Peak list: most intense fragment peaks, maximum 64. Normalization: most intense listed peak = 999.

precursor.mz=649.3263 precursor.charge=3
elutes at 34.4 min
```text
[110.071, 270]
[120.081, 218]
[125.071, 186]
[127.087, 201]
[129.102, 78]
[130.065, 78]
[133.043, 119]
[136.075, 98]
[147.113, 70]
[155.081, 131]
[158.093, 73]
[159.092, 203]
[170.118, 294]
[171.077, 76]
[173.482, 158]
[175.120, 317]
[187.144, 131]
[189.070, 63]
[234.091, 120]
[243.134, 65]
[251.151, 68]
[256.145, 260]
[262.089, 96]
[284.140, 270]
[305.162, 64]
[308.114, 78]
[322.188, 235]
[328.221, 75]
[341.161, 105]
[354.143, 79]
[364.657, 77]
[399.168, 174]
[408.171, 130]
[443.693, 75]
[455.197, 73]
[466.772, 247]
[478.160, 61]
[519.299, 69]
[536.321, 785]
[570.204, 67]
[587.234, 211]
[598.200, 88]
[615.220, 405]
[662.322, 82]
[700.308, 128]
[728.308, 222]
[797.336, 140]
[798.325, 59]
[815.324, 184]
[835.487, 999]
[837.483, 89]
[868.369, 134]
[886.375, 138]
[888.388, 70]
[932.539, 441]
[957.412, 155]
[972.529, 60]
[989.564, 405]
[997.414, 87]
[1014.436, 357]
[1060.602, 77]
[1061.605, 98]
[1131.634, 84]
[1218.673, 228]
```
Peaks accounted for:
y1 +R: 175.120
y2 +F: 322.188
y3 +K(+86.04): 536.321
y5 +WL: 835.487
y6 +P: 932.539
y6++: 466.772
y7 +G: 989.564
y8 +A: 1060.602
y9 +A: 1131.634
y10 +S: 1218.673
b2 +C(+57.02)T: 262.089
b4 +TD: 478.160
b5 +H: 615.220
b5++: 308.114
b6 +I: 728.308
b6++: 364.657
b7 +S: 815.324
b7++: 408.171
b8 +A: 886.375
b8++: 443.693
b9 +A: 957.412
b10 +G: 1014.436
y1-NH3: 158.093
y2-NH3: 305.162
y3-NH3: 519.299
y7-NH3: 972.529
b7-H2O: 797.336
b7-H2O++: 399.168
b8-H2O: 868.369
a1: 133.043
a2: 234.091
a6: 700.308
internal-GP-CO: 127.087
internal-GP: 155.081
internal-HI: 251.151
internal-PW-CO: 256.145
internal-PW: 284.140
internal-GPW: 341.161
internal-TDH: 354.143
imm. H: 110.071
imm. F: 120.081
imm. W: 159.092
y8 isotope: 1061.605
Peptide call: C(+57.02)TTDHISAAGPWLK(+86.04)FR (prob. 0.90)
Modifications: carbamidomethylation on C1 and hydroxyisobutyrylation on K14; Molecular formula: C87H132N24O25S; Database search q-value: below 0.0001; Precursor neutral mass: 1944.957 Da

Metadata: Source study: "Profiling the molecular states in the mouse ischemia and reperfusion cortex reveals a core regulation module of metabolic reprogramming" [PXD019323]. Sampled organism(s): Mus musculus. The study examines how lactate accumulating during the ischemia stage of ischemic stroke affects brain injury through protein lysine lactylation. Label-free proteome and lactylproteome profiling compared mouse ischemic cortex from sham mice, mice after 6 h ischemia, and mice after 1.5 h ischemia plus 24 h reperfusion, with three replicates per group. For digestion, trypsin was used. Spectra were recorded on Q Exactive Plus using HCD fragmentation.